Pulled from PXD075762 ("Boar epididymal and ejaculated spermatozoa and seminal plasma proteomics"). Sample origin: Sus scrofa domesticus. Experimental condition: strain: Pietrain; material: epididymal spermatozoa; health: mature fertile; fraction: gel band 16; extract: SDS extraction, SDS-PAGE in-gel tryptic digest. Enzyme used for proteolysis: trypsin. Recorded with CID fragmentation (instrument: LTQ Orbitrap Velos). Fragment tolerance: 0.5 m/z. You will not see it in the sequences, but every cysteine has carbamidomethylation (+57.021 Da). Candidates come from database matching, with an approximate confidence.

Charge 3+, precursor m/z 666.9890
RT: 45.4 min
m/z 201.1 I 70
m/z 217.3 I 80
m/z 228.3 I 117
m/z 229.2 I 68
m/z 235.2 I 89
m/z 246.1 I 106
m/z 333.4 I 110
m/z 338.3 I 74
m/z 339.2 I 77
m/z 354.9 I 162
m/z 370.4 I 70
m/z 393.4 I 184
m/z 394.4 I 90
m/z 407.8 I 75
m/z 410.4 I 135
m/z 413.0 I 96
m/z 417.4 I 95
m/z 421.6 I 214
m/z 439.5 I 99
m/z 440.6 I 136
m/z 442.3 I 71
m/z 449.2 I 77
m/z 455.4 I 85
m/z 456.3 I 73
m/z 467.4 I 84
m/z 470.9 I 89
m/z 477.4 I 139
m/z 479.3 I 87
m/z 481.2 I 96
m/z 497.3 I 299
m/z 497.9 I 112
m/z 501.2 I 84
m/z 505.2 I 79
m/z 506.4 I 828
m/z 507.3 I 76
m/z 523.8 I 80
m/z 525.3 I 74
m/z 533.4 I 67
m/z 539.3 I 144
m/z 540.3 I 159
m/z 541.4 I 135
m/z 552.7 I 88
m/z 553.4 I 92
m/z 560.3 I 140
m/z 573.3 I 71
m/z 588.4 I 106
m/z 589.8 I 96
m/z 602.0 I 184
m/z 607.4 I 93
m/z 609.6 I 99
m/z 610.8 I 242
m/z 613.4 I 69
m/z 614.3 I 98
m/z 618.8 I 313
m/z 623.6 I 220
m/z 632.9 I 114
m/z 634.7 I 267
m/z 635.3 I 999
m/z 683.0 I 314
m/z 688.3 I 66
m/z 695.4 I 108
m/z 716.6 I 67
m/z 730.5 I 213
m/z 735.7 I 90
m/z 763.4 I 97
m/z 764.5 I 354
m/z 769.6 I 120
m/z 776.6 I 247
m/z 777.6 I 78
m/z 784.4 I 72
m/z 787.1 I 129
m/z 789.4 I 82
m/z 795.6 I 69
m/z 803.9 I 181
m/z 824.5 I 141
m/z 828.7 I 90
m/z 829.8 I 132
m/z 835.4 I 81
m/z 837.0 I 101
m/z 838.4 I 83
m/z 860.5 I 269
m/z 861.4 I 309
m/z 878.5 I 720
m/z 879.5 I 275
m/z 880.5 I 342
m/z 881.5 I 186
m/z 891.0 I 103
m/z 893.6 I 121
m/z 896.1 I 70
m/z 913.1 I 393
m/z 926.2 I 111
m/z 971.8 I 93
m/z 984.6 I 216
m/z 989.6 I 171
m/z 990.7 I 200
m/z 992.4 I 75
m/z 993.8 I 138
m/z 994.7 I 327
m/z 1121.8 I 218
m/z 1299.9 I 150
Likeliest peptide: DLVHTEGQLQNEEIM(ox)AR, probability 99%
Share of listed intensity explained: 41%
Cleavages seen: 10 of 16
Fragment matches: 228.3: y2-H2O, 246.1: y2, 393.4: y3, 497.3: b9++, 506.4: y4, 507.3: y4 M+1, 560.3: y9++, 635.3: y5, 683.0: b12++, 695.4: b6, 764.5: y6, 803.9: b14++, 860.5: y7-H2O, 861.4: y7-NH3, 878.5: y7, 879.5: y7 M+1, 880.5: b8, 881.5: b8 M+1, 913.1: b16++, 1121.8: b10